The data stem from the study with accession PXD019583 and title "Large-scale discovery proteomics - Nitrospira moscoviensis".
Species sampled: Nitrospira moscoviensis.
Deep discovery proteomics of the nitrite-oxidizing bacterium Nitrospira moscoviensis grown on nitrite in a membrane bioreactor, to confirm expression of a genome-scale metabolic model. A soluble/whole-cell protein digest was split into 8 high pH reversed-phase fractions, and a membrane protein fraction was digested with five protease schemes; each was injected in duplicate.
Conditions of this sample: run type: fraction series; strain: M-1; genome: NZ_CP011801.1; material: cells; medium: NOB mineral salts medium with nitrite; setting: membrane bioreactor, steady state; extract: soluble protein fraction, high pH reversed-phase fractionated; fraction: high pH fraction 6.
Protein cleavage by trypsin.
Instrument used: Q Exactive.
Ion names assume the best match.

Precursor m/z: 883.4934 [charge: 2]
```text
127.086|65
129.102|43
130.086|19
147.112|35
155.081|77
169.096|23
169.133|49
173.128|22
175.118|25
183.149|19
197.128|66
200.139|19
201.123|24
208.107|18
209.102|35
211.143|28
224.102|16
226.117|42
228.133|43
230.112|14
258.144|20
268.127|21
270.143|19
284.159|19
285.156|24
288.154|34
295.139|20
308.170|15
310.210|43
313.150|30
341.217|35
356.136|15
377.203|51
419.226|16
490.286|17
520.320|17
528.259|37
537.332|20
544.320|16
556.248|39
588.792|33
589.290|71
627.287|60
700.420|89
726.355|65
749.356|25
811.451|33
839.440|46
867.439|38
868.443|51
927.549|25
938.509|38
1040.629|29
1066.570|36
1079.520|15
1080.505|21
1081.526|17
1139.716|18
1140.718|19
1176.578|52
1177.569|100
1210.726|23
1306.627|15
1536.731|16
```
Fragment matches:
m/z 129.102: y1-H2O
m/z 130.086: y1-NH3
m/z 147.112: y1
m/z 173.128: a2
m/z 201.123: b2
m/z 258.144: y2-H2O
m/z 270.143: b3-H2O
m/z 288.154: b3
m/z 308.170: int HAV
m/z 341.217: int LVQ
m/z 356.136: int SMH
m/z 377.203: y3
m/z 490.286: y4
m/z 528.259: a5
m/z 556.248: b5
m/z 627.287: b6
m/z 700.420: y6
m/z 726.355: b7
m/z 811.451: y7-NH3
m/z 839.440: b8
m/z 927.549: y8
m/z 938.509: b9
m/z 1040.629: y9
m/z 1066.570: b10
m/z 1139.716: y10
m/z 1140.718: y10 iso1
m/z 1210.726: y11
Best match: SLSMHAVLVQPLLTEK
Match confidence: 0.99
PTMs: none
Elemental formula: C79H136N20O23S
Calculated monoisotopic mass: 1764.9808 Da
Share of listed intensity explained: 43%
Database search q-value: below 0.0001
Protein's organism: Nitrospira moscoviensis
Measured neutral mass: 1764.972 Da